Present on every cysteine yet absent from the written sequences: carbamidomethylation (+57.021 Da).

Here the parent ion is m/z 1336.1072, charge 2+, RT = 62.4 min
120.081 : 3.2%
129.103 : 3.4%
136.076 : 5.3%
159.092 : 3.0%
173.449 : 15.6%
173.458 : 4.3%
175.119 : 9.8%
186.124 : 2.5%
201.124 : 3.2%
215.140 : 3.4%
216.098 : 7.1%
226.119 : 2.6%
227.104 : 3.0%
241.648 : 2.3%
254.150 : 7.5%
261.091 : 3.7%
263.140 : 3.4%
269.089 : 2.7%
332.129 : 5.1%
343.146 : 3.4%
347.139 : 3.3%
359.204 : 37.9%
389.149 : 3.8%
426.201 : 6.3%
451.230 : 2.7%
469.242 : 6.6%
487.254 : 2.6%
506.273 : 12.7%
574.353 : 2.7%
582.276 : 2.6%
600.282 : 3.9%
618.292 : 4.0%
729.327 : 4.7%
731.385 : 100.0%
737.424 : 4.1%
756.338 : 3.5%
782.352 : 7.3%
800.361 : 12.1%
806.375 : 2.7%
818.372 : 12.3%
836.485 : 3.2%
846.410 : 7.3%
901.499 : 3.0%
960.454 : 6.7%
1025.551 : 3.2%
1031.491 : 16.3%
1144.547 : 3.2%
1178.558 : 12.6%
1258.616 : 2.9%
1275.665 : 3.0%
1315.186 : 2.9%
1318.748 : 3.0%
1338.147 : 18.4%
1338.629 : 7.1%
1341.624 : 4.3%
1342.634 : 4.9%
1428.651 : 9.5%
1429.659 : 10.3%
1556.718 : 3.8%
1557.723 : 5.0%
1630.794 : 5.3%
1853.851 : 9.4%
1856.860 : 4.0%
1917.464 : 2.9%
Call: GTLSQMEAPEAQSYFANDPQFPSR, 99%
Modifications: none | Theoretical neutral mass: 2670.2020 Da | Precursor error: -0.8 ppm | Intensity explained: 73% | Bonds covered: 14 of 23 | Measured neutral mass: 2670.200 Da | Residues whose order the peaks leave open: G1-Q5, E7-A8, P9-A11, P19-Q20, P22-S23
Assignments: 120.081 Imm-F, 136.076 Imm-Y, 175.119 y1, 201.124 internal-LS, 215.140 internal-TL, 216.098 internal-SQ, 226.119 internal-PQ, 227.104 internal-PE, 254.150 b3-H2O, 261.091 internal-ME, 332.129 internal-MEA, 347.139 internal-SQM, 359.204 y3, 389.149 internal-QME, 426.201 internal-PEAQ, 469.242 b5-H2O, 487.254 b5, 506.273 y4, 600.282 b6-H2O, 618.292 b6, 729.327 b7-H2O, 731.385 y6, 800.361 b8-H2O, 818.372 b8, 846.410 y7, 960.454 y8, 1031.491 y9, 1178.558 y10, 1341.624 y11, 1342.634 y11 iso1, 1428.651 y12, 1429.659 y12 iso1, 1556.718 y13, 1557.723 y13 iso1, 1853.851 y16

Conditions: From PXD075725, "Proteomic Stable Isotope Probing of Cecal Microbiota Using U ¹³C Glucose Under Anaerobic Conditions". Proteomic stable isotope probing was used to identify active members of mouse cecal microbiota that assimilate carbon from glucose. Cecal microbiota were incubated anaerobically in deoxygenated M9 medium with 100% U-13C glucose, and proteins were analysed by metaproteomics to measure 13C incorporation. Conditions of this sample: organism: mouse cecal microbiota; treatment: 100% U-13C glucose labelling; medium: deoxygenated M9 medium with 0.3 g/L sodium thioglycolate; setting: anaerobic incubation. Digestion: trypsin. Measured on Orbitrap Fusion Lumos (HCD).